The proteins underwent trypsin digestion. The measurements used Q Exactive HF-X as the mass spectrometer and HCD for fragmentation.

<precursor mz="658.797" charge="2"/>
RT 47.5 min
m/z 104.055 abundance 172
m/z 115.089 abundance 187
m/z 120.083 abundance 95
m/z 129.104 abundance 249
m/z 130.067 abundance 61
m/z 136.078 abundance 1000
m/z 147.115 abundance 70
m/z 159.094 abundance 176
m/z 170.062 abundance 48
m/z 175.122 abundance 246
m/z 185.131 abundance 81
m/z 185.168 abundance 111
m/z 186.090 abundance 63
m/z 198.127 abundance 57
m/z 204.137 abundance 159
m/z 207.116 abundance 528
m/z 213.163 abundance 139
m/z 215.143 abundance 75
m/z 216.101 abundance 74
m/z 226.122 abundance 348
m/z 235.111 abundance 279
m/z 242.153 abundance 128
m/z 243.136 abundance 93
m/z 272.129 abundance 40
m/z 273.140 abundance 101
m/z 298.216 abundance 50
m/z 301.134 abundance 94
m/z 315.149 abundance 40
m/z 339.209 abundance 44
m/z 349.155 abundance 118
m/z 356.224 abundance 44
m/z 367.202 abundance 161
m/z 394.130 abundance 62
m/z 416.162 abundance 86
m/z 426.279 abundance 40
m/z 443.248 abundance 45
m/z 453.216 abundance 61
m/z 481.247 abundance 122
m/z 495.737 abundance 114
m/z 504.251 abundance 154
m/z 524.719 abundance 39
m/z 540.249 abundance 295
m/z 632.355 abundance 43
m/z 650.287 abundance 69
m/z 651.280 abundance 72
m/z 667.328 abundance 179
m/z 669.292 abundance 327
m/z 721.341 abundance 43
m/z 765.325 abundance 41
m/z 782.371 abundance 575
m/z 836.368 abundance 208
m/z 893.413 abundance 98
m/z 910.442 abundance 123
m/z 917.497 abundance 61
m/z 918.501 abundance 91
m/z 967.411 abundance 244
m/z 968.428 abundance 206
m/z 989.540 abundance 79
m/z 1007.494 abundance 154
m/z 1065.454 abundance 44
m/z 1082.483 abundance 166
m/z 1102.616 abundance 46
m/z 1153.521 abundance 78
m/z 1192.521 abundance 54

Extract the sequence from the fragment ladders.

The precursor m/z of 658.797 at charge 2+ translates to a neutral mass of 1315.579 Da.

From a start of water plus a proton (19.018), the y ions read from the C-terminal end:
y1 147.115: +128.097 = K
y2 204.137: +57.022 = G
y3 367.202: +163.065 = Y
y4 481.247: +114.045 = N
y5 667.328: +186.081 = W
y 1082.483: +415.155 = a stretch that the mass alone does not identify
y 1153.521: +71.038 = A
Interval from the last y ion to the full peptide (MH+): 163.07 = Y

Stepping through the b ions from the N-terminus, beginning from a proton (1.007):
b2 235.111: +234.104 = possibly A + Y, or F + S, or H + P
b3 349.155: +114.044 = N

Given the precursor mass, the b ion at 349.155 and the y ion at 667.328 break bonds that are 301.11 apart: possibly D + W

What the steps support is YAN<301.11>WNYGK; they leave the rest open.

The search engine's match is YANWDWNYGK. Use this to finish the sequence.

WD weighs 301.106, for the gap of 301.11.
Its calculated mass is 1315.562 Da, and the precursor gives 1315.579.

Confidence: 99%
Identified fragments:
| m/z | ion |
|---|---|
| 147.115 | y1 |
| 204.137 | y2 |
| 367.202 | y3 |
| 481.247 | y4 |
| 667.328 | y5 |
| 1082.483 | y8 |
| 1153.521 | y9 |
| 235.111 | b2 |
| 349.155 | b3 |
| 129.104 | y1-H2O |
| 765.325 | y6-NH3 |
| 1065.454 | y8-NH3 |
| 207.116 | a2 |
| 650.287 | precursor-NH3(2+) |
| 416.162 | int. NWD |
| 136.078 | imm Y |
| 159.094 | imm W |